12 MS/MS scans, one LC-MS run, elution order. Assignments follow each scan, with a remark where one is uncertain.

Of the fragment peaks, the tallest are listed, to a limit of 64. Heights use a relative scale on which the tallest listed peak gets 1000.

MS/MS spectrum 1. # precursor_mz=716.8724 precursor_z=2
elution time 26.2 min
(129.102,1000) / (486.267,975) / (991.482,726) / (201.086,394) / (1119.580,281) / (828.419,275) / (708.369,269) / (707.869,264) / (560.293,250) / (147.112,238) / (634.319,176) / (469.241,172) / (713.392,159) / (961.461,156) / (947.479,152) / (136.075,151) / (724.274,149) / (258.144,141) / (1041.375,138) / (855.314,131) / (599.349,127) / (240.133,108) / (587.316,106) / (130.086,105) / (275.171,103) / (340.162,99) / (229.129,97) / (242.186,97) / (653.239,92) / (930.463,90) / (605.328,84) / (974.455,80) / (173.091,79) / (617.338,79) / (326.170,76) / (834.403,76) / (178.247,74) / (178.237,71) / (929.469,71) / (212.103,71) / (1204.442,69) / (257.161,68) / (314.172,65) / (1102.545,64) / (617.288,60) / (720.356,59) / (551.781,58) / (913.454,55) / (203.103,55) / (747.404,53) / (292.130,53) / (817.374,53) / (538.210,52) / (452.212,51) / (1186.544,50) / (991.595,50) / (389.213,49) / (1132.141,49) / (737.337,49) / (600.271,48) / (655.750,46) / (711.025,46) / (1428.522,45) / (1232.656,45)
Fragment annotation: y1-H2O 129.10; y4 486.27; y8 991.48; b2 201.09; y9 1119.58; y7 828.42; precursor-H2O++ iso1 708.37; precursor-H2O++ 707.87; y9++ 560.29; y1 147.11; y4-NH3 469.24; y6 713.39; b8 947.48; Y immonium 136.08; y2-NH3 258.14; y5 599.35; b5-H2O 587.32; y1-NH3 130.09; y2 275.17; int. PNQ 340.16; int. IK 242.19; b8-NH3 930.46; b5 605.33; y8-NH3 974.46; a2 173.09; b7 834.40; b8-H2O 929.47; int. PN 212.10; y2-H2O 257.16; b3 314.17; y9-NH3 1102.55; b6 720.36; y9-NH3++ 551.78; b7-NH3 817.37; y3 389.21; y10 1232.66
Match: EAIKYDNLPNQK, very high
Molecular formula: C63H101N17O21
Calculated mass: 1431.7358 Da
Error: -3.9 ppm

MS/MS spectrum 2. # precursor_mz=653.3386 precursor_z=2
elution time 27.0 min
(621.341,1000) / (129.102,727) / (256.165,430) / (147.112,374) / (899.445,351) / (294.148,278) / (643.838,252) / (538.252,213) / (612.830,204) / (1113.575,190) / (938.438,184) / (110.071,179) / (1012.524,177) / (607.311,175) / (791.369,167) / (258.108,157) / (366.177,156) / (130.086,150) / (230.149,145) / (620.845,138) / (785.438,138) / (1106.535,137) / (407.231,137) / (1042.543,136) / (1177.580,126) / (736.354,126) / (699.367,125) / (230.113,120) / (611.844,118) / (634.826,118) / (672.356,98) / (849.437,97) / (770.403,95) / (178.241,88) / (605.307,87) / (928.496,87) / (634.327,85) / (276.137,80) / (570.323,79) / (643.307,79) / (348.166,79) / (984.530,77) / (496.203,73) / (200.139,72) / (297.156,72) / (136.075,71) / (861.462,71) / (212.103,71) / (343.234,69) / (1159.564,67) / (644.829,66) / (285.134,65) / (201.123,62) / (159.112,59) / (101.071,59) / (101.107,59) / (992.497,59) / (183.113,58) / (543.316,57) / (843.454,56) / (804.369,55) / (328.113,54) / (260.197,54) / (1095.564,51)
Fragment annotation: precursor-CH4SO++ 621.34; y1-H2O 129.10; y1 147.11; b8 899.45; y2 294.15; y10-CH4SO 1113.58; b9 1012.52; y5 607.31; y1-NH3 130.09; y2-CH4SO 230.15; y7-CH4SO 785.44; y9 1106.54; y3 407.23; y9-CH4SO 1042.54; y10 1177.58; y6 736.35; b6 699.37; y6-CH4SO 672.36; y7 849.44; b7 770.40; y8-CH4SO 928.50; y2-H2O 276.14; b5 570.32; a9 984.53; b2 200.14; b3-NH3 297.16; y3-CH4SO 343.23; b10 1159.56; precursor-NH3++ 644.83; a1 101.11; y8 992.50; b2-NH3 183.11; y5-CH4SO 543.32; b10-CH4SO 1095.56
Match: KANE(+14.02)LEAEIM(+15.99)K, high
Molecular formula: C55H96N14O20S
Calculated mass: 1304.6646 Da
Error: -1.5 ppm

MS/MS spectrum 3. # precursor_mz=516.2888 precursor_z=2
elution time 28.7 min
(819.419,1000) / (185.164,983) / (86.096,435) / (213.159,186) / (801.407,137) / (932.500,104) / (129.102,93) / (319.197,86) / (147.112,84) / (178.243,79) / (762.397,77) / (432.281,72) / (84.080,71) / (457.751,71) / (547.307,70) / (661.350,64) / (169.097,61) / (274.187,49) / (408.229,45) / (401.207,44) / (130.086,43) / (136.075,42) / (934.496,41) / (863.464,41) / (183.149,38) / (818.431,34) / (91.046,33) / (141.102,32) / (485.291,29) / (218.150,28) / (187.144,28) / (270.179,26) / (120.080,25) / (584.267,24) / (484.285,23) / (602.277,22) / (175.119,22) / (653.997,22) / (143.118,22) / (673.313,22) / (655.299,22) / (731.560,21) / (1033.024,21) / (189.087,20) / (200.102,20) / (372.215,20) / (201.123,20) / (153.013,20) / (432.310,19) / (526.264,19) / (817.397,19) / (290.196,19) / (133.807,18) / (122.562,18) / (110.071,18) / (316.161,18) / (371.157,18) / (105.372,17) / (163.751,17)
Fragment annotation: y8 819.42; a2 185.16; L/I immonium 86.10; b2 213.16; y8-H2O 801.41; y9 932.50; y1-H2O 129.10; y3 319.20; y1 147.11; y7 762.40; y4 432.28; K-NH3 immonium 84.08; y9-H2O++ 457.75; y5 547.31; y6 661.35; y8-H2O++ 401.21; y1-NH3 130.09; y2 218.15; b3 270.18; y2-NH3 201.12
Match: VIGTNN(+0.98)LTAK, high
Molecular formula: C44H78N12O16
Calculated mass: 1030.5659 Da
Error: -2.7 ppm

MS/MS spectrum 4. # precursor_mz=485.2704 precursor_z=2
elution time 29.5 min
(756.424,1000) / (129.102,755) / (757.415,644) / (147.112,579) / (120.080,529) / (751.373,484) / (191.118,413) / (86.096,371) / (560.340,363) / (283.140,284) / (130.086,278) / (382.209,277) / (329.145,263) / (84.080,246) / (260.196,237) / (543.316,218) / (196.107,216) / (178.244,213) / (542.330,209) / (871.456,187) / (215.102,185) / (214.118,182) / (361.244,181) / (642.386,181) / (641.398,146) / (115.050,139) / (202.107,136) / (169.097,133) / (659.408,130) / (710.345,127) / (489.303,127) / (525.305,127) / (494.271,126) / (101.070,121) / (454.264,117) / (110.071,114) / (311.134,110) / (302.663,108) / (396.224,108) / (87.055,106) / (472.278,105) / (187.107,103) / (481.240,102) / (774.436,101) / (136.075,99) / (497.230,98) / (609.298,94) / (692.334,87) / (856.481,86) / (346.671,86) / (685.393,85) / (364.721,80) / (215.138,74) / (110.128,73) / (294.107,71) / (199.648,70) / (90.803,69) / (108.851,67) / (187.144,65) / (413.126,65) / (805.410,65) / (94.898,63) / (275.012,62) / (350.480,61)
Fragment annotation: y7 756.42; y1-H2O 129.10; y1 147.11; L/I immonium 86.10; y5 560.34; a4 283.14; y1-NH3 130.09; K-NH3 immonium 84.08; y2 260.20; y5-NH3 543.32; b3-H2O 196.11; y5-H2O 542.33; b3 214.12; y3 361.24; y6-NH3 642.39; y6-H2O 641.40; b2 115.05; y6 659.41; b8 710.35; y4 489.30; Q immonium 101.07; b4 311.13; a2 87.06; y4-NH3 472.28; b6 481.24; b7 609.30; b8-H2O 692.33; int. TL 215.14; int. TL-CO 187.14
Match: GGVD(-18.01)VAQTLK, high
Molecular formula: C42H72N12O14
Calculated mass: 968.5291 Da
Error: -2.9 ppm

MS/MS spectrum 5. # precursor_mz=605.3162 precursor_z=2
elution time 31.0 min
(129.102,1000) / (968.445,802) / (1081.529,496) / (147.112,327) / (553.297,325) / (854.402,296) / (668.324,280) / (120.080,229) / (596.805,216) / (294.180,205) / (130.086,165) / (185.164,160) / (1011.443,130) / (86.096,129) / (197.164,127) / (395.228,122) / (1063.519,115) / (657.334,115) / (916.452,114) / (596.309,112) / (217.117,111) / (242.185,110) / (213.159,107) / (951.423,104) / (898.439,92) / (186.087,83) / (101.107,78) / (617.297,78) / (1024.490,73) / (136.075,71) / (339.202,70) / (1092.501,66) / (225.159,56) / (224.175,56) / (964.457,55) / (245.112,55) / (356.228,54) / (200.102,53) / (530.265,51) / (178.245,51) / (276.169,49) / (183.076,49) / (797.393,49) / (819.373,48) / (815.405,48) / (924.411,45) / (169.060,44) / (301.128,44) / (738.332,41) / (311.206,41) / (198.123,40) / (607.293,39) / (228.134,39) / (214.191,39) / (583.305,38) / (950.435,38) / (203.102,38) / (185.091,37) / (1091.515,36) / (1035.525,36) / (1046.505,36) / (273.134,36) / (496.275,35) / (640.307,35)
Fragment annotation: y1-H2O 129.10; y8 968.45; y9 1081.53; y1 147.11; y5 553.30; y7 854.40; y6 668.32; F immonium 120.08; precursor-NH3++ 596.81; y2 294.18; y1-NH3 130.09; L/I immonium 86.10; y3 395.23; b9 1063.52; b5 657.33; b8 916.45; precursor-H2O++ 596.31; b2 242.19; y8-NH3 951.42; b8-H2O 898.44; a1 101.11; b3-NH3 339.20; b2-NH3 225.16; b2-H2O 224.18; b3 356.23; y2-H2O 276.17; b7-H2O 797.39; b7 815.41; int. NW 301.13; int. LN 228.13; a2 214.19; y8-H2O 950.44; int. TT 203.10; int. TT-H2O 185.09; a9 1035.53; int. NW-CO 273.13; y4 496.28; b5-NH3 640.31
Match: KLNWN(+0.98)GTTFK, very high
Molecular formula: C56H84N14O16
Calculated mass: 1208.6190 Da
Error: -0.9 ppm

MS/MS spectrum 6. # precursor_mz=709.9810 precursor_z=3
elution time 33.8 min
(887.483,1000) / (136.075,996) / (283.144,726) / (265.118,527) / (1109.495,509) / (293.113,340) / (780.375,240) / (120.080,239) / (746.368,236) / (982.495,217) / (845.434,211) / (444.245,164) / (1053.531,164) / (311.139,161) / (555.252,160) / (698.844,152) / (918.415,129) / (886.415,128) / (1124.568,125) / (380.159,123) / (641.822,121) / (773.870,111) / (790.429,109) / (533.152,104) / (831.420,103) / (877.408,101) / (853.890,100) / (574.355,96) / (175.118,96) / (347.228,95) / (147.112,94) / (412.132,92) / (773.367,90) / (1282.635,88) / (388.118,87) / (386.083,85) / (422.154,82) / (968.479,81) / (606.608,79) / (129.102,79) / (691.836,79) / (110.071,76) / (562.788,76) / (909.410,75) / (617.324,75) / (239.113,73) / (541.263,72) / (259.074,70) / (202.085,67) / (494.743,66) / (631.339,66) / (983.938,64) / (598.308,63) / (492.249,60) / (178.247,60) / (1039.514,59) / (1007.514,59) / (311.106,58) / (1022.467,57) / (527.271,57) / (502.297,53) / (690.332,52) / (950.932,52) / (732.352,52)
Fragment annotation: Y immonium 136.08; a2 265.12; b2 293.11; y14++ 780.38; y6 746.37; y8 982.50; y7 845.43; y9 1053.53; y13++ 698.84; y16++ 918.42; y16-CH4SO++ 886.42; y10 1124.57; y12++ 641.82; y15++ 853.89; y1 175.12; y12 1282.64; b3 422.15; H immonium 110.07; y10++ 562.79; y16-H2O++ 909.41; y5 631.34; y11++ 598.31; int. M(+15.99)Y 311.11; y9++ 527.27; y4 502.30; y13-NH3++ 690.33
Match: YEEM(+15.99)YNSAAAHVDEIAE(+14.02)R, moderate

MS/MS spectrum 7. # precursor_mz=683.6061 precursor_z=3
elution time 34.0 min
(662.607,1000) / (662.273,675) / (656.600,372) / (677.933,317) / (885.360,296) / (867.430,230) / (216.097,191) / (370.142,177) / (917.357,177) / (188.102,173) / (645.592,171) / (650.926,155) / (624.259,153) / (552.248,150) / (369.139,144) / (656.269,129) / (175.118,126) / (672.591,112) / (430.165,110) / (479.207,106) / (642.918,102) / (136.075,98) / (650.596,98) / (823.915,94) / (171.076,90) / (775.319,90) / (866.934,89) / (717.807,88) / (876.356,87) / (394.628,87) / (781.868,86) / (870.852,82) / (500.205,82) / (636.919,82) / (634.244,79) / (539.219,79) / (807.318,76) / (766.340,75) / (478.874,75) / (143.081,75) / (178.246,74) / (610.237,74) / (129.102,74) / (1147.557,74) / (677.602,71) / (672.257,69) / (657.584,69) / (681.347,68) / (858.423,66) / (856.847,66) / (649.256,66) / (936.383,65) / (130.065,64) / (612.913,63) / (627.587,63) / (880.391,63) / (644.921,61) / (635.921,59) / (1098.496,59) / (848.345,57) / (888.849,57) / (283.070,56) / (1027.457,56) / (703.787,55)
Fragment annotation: precursor-CH4SO+++ iso1 662.61; precursor-CH4SO+++ 662.27; precursor-NH3+++ 677.93; y16-CH4SO++ 885.36; b2 216.10; y16++ 917.36; a2 188.10; y17+++ 645.59; y1 175.12; Y immonium 136.08; y14-CH4SO++ 775.32; y14++ 807.32; y7-CH4SO 766.34; precursor-H2O+++ 677.60; y15-CH4SO++ 856.85; y8-CH4SO 880.39; y10-CH4SO 1098.50; y15++ 888.85; y9-CH4SO 1027.46
Match: NTGYDAQVAFNSGNSM(+15.99)YR + a calcium ion in place of two protons (+37.947 Da) (site open), very low

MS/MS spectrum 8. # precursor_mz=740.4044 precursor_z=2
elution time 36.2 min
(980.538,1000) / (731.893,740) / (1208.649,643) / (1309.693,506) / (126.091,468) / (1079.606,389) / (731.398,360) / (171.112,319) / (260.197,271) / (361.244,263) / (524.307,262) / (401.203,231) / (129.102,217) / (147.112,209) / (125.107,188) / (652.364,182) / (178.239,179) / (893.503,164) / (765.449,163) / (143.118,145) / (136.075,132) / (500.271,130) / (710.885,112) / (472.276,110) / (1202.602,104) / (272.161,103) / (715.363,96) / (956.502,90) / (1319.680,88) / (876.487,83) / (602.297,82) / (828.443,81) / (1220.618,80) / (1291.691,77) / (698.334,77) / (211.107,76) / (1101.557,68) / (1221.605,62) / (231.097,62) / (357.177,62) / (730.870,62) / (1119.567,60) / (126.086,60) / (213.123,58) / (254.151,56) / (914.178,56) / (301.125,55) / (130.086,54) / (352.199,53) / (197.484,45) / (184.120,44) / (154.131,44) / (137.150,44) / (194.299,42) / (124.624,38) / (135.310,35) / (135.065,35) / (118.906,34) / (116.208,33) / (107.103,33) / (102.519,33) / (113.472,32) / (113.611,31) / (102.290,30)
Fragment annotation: y8 980.54; precursor-NH3++ 731.89; y10 1208.65; y11 1309.69; y9 1079.61; precursor-H2O++ 731.40; b1 171.11; y2 260.20; y3 361.24; y4 524.31; b3 401.20; y1-H2O 129.10; y1 147.11; y5 652.36; y7 893.50; y6 765.45; a1 143.12; Y immonium 136.08; b4 500.27; a4 472.28; b10-H2O 1202.60; b2 272.16; b6 715.36; b8 956.50; y7-NH3 876.49; b10-NH3++ 602.30; b7 828.44; b10 1220.62; y11-H2O 1291.69; b6-NH3 698.33; b9-H2O 1101.56; int. TE 231.10; b9 1119.57; b2-H2O 254.15; y1-NH3 130.09
Match: (+42.01)-KTEVSQLQYTLK, high
Molecular formula: C66H110N16O22
Calculated mass: 1478.7981 Da
Error: -2.6 ppm

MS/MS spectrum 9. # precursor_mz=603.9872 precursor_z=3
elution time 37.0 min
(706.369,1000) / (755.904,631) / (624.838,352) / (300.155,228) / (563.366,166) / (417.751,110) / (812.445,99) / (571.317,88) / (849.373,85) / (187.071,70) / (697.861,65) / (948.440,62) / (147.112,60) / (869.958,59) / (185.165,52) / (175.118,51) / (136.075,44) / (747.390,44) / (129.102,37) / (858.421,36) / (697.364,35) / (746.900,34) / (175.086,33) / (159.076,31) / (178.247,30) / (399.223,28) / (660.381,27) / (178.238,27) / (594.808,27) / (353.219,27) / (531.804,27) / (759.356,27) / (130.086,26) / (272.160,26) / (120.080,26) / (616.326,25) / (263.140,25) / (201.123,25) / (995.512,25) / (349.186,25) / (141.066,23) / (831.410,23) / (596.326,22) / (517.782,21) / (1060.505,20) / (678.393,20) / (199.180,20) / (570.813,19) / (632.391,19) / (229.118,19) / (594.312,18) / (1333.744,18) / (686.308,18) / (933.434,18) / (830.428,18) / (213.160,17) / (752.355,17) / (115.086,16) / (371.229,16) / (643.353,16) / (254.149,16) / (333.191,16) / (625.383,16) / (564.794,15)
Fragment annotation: y11++ 706.37; y12++ 755.90; y10++ 624.84; b3 300.16; y4 563.37; y6++ 417.75; y13++ 812.45; b2 187.07; y11-NH3++ 697.86; y14++ 869.96; int. IV-CO 185.17; y1 175.12; Y immonium 136.08; y12-NH3++ 747.39; y11-H2O++ 697.36; y12-H2O++ 746.90; a2 159.08; b4 399.22; y8++ 531.80; a3 272.16; F immonium 120.08; y10-NH3++ 616.33; int. VY 263.14; int. DI-CO 201.12; y9++ 596.33; y5 678.39; int. DI 229.12; int. IV 213.16; a4 371.23
Match: ADIVYGEIDRN(+0.98)KLFR, very high
Molecular formula: C81H128N22O25
Calculated mass: 1808.9421 Da
Error: -1.3 ppm

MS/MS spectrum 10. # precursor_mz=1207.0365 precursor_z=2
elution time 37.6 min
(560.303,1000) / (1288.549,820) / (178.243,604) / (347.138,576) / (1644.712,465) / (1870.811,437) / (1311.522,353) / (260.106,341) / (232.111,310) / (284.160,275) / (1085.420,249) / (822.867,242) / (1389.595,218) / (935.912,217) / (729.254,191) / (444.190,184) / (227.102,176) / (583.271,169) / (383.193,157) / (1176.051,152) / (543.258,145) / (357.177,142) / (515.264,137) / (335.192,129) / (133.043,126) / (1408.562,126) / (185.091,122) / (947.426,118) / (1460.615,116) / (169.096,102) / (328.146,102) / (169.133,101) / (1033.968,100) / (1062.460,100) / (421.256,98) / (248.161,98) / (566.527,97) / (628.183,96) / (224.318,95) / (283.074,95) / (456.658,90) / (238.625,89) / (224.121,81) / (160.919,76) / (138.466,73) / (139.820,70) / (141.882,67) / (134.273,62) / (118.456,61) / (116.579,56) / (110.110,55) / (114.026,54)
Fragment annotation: none
Match: unknown

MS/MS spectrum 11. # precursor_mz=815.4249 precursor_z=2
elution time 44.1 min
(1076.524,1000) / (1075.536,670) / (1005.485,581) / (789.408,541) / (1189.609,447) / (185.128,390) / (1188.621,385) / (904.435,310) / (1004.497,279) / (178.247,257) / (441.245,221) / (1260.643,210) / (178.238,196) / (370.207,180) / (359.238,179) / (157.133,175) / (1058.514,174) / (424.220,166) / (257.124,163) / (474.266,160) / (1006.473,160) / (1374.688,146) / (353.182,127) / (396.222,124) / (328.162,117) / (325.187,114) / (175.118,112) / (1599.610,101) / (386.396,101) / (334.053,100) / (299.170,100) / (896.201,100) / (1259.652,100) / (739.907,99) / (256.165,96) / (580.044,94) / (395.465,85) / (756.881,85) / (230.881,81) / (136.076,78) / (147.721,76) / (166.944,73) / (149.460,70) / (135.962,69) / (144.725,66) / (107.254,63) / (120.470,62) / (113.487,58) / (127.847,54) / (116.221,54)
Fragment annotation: y10 1076.52; y9 1005.49; y7 789.41; y11 1189.61; b2 185.13; y8 904.44; b5 441.25; y12 1260.64; b4 370.21; y3 359.24; a2 157.13; y10-H2O 1058.51; b5-NH3 424.22; int. ANA 257.12; y4 474.27; y13 1374.69; b4-NH3 353.18; y1 175.12; int. LAN 299.17; b3 256.17
Match: ALANAIATN(+0.98)SIDDLAR, very high
Molecular formula: C68H116N20O26
Calculated mass: 1628.8370 Da
Error: -1.1 ppm

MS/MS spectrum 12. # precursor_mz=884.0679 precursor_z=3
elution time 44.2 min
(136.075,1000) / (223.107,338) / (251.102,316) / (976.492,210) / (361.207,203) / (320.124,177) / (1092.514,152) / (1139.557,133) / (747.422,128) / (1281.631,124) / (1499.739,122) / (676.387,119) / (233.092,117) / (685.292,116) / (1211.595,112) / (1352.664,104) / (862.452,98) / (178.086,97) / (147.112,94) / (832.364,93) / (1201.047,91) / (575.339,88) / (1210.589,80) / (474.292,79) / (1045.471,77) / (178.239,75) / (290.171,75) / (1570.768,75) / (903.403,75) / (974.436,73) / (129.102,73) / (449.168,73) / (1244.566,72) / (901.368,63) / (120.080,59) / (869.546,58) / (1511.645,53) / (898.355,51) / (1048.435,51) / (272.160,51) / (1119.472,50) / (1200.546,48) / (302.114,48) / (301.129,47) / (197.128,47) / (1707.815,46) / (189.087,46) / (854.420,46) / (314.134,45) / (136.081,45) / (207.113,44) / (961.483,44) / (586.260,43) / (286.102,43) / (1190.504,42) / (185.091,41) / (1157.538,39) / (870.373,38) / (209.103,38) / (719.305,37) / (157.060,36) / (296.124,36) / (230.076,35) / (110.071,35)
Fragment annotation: none
Match: not identified

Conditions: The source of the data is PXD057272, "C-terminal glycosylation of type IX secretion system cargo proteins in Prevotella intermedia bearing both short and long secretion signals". The analysed material came from Prevotella intermedia ATCC 25611 = DSM 20706. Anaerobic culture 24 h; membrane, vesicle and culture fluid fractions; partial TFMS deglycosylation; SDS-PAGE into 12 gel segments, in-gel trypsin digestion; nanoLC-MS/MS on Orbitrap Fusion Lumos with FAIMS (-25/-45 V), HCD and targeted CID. Recorded for this sample: strain: ATCC 25611; medium: brain-heart infusion and tryptic soy broth with hemin, vitamin K and cysteine; time: 24 h growth. Digestion enzyme: trypsin. Tandem mass spectra were obtained on Orbitrap Fusion Lumos by means of HCD fragmentation.